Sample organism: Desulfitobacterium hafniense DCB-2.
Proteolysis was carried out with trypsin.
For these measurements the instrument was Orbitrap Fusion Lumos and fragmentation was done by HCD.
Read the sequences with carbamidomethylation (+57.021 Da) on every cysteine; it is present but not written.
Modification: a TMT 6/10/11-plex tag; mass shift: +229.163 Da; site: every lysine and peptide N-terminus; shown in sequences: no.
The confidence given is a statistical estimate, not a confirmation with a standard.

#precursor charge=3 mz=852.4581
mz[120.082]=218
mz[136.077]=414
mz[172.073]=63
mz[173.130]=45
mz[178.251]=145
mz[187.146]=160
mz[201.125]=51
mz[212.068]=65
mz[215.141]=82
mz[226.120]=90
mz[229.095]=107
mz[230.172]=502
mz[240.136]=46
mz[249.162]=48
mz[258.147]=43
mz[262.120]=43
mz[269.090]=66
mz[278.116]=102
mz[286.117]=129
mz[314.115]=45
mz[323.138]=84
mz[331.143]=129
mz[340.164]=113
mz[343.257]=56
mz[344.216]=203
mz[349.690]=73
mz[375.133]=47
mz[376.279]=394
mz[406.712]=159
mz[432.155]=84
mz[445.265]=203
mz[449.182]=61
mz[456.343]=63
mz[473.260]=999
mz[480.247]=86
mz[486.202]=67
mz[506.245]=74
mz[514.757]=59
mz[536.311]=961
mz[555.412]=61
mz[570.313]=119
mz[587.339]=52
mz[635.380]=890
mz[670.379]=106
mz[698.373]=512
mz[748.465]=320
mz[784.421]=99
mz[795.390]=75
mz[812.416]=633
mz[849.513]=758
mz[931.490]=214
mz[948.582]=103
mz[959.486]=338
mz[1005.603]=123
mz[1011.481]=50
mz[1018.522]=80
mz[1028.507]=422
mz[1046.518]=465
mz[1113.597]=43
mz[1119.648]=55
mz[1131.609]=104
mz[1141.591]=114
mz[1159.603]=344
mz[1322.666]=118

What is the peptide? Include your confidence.
NEPQNFSLYNNGVTIVCK (0.99)

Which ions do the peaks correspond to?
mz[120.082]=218 immonium F
mz[136.077]=414 immonium Y
mz[172.073]=63 internal-NG
mz[173.130]=45 internal-SL-CO
mz[178.251]=145 n/a
mz[187.146]=160 internal-TI-CO
mz[201.125]=51 internal-SL
mz[212.068]=65 n/a
mz[215.141]=82 internal-TI
mz[226.120]=90 internal-PQ
mz[229.095]=107 internal-NN
mz[230.172]=502 cleaved tag
mz[240.136]=46 internal-GVT-H2O
mz[249.162]=48 n/a
mz[258.147]=43 internal-GVT
mz[262.120]=43 internal-NF
mz[269.090]=66 n/a
mz[278.116]=102 internal-YN
mz[286.117]=129 internal-NNG
mz[314.115]=45 n/a
mz[323.138]=84 n/a
mz[331.143]=129 n/a
mz[340.164]=113 internal-PQN
mz[343.257]=56 n/a
mz[344.216]=203 b1+
mz[349.690]=73 n/a
mz[375.133]=47 n/a
mz[376.279]=394 y1+
mz[406.712]=159 n/a
mz[432.155]=84 n/a
mz[445.265]=203 a2+
mz[449.182]=61 internal-YNNG
mz[456.343]=63 n/a
mz[473.260]=999 b2+
mz[480.247]=86 n/a
mz[486.202]=67 n/a
mz[506.245]=74 n/a
mz[514.757]=59 n/a
mz[536.311]=961 y2+
mz[555.412]=61 n/a
mz[570.313]=119 b3+
mz[587.339]=52 n/a
mz[635.380]=890 y3+
mz[670.379]=106 a4+
mz[698.373]=512 b4+
mz[748.465]=320 y4+
mz[784.421]=99 a5+
mz[795.390]=75 b5-NH3+
mz[812.416]=633 b5+
mz[849.513]=758 y5+
mz[931.490]=214 a6+
mz[948.582]=103 y6+
mz[959.486]=338 b6+
mz[1005.603]=123 y7+
mz[1011.481]=50 n/a
mz[1018.522]=80 a7+
mz[1028.507]=422 b7-H2O+
mz[1046.518]=465 b7+
mz[1113.597]=43 n/a
mz[1119.648]=55 y8+
mz[1131.609]=104 a8+
mz[1141.591]=114 b8-H2O+
mz[1159.603]=344 b8+
mz[1322.666]=118 b9+

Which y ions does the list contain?
y1, y2, y3, y4, y5, y6, y7 and y8.